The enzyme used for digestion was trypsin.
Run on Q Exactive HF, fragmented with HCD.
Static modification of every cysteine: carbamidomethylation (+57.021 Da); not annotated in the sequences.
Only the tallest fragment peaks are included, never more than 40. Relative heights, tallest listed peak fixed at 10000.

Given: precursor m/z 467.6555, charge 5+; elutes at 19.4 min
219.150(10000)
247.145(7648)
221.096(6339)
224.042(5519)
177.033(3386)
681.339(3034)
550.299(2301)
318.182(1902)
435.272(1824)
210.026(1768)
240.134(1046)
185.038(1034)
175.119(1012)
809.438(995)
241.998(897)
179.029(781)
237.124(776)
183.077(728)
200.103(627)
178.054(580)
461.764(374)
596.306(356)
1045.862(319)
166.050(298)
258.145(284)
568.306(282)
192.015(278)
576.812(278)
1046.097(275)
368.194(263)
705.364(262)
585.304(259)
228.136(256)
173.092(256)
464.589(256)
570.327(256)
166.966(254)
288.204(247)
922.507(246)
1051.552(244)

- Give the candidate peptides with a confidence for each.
  - AQEKQVQLEKTELKMDFLR (99%)

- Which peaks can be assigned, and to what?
  y(1): 175.119
b(2)-NH3: 183.077
b(2): 200.103
y(2): 288.204
y(3): 435.272
y(7)²⁺: 461.764
y(4): 550.299
y(9)-NH3²⁺: 568.306
y(9)²⁺: 576.812
b(5): 585.304
y(5): 681.339
y(11)²⁺: 705.364
y(6): 809.438
y(7): 922.507
y(8): 1051.552

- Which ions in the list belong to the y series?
  y1, y2, y3, y4, y5, y6, y7, y8, y9 and y11.

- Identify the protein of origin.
  Dachshund homolog 1 (DACH1, Q9UI36), residues 638 to 656.